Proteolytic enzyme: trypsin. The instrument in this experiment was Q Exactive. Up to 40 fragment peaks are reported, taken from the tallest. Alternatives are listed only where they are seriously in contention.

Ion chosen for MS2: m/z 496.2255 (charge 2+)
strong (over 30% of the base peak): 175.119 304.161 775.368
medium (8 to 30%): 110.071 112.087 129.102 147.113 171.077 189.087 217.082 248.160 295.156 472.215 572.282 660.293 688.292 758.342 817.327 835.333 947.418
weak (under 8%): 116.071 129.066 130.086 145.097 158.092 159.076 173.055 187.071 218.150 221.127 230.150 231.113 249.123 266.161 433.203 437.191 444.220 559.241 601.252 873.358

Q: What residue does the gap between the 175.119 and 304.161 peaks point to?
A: They sit 129.042 apart, and that matches glutamate (E) (residue mass 129.043).

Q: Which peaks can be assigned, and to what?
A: y1 (175.119) | y2 (304.161) | y3 (433.203) | y4²⁺ (295.156) | y6 (775.368) | b2 (217.082) | b5 (559.241) | b6 (688.292) | b7 (817.327) | y1-NH3 (158.092) | y4-NH3 (572.282) | y6-NH3 (758.342) | y7-NH3²⁺ (437.191) | a2 (189.087) | a6 (660.293) | int(GE-CO) (159.076) | int(DG) (173.055) | int(GE) (187.071) | int(GERE) (472.215) | immonium R-NH3 (112.087)

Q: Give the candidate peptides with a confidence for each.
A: TDGEREER (99%)

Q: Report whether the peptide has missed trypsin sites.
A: Yes; the enzyme missed 1, after R5.

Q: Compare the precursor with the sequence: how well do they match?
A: The calculated m/z is 496.2256, so the error is -0.2 ppm.